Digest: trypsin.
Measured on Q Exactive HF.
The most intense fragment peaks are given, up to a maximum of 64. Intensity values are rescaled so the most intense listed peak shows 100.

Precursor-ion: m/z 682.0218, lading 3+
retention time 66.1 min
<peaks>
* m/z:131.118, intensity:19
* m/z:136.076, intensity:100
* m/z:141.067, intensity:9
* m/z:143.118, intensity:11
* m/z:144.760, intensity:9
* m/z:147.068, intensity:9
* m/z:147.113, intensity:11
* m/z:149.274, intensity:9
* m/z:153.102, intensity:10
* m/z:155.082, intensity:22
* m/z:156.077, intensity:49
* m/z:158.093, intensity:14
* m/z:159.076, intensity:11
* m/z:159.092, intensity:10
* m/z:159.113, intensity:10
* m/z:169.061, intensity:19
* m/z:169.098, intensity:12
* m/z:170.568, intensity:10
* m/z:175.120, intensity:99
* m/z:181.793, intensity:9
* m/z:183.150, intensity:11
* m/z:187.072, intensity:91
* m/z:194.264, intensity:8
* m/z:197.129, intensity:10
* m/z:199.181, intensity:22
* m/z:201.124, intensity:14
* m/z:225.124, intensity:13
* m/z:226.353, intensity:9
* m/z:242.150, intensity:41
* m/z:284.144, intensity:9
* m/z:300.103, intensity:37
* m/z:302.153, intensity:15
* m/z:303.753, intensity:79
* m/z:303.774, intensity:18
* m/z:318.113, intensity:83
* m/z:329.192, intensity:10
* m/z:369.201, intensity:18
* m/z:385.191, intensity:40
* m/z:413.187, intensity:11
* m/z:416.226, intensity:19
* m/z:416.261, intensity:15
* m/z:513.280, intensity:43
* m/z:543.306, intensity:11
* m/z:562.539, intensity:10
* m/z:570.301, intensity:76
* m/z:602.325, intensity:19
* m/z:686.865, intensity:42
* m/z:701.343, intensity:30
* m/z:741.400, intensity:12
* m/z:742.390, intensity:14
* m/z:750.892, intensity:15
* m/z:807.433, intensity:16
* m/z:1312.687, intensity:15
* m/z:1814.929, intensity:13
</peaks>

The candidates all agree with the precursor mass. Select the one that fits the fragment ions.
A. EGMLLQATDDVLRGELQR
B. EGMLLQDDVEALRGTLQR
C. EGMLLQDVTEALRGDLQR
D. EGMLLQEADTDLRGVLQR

Chosen: A (EGMLLQATDDVLRGELQR).

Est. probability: 99%
Ion assignments:
y1 +R: 175.120
y3 +LQ: 416.261
y5 +GE: 602.325
y9^2+: 543.306
y12^2+ +ATD: 686.865
y13^2+ +Q: 750.892
y14^2+ +L: 807.433
b2 +EG: 187.072
b3 +M: 318.113
y1-17: 158.093
y6-17: 741.400
b2-18: 169.061
b3-18: 300.103
b4-18: 413.187
a2: 159.076
int(GML): 302.153